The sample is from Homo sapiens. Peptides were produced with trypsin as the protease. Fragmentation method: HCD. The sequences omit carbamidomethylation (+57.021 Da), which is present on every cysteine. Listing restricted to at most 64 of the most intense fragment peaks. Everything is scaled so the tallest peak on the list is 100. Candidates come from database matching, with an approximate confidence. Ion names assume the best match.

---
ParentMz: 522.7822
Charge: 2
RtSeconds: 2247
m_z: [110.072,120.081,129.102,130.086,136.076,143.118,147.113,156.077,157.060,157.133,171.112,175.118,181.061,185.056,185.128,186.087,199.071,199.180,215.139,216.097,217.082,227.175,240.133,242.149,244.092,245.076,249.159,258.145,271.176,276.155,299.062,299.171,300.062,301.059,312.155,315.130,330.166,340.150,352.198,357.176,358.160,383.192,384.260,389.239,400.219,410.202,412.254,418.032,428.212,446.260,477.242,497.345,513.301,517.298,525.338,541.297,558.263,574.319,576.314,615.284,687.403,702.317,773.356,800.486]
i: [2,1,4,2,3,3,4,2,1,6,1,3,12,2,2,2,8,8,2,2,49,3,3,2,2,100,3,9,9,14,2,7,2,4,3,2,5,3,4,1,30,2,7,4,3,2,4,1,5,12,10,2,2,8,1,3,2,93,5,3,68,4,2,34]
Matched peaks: 147.11: y1, 276.16: y2, 389.24: y3, 446.26: y4, 517.30: y5, 574.32: y6, 687.40: y7, 800.49: y8, 245.08: b2, 358.16: b3, 129.10: y1-H2O, 130.09: y1-NH3, 258.15: y2-H2O, 340.15: b3-H2O, 217.08: a2, 330.17: a3, 143.12: internal-LG-CO, 171.11: internal-LG, 186.09: internal-GAG, 199.18: internal-LL-CO, 227.18: internal-LL, 242.15: internal-LGA, 299.17: internal-LGAG
Putative peptide: N(+0.98)ELLGAGIEK
Probability correct: 99%
PTMs: deamidation on N1
Elemental formula: C45H77N11O17
Calculated mass: 1043.5499 Da
Mass error: -0.0 ppm
Source protein: Fizzy-related protein homolog (FZR1, Q9UM11)
Residues: 97-106
Species: Homo sapiens
Measured neutral mass: 1043.550 Da
Residues the ladder does not order: N1-E2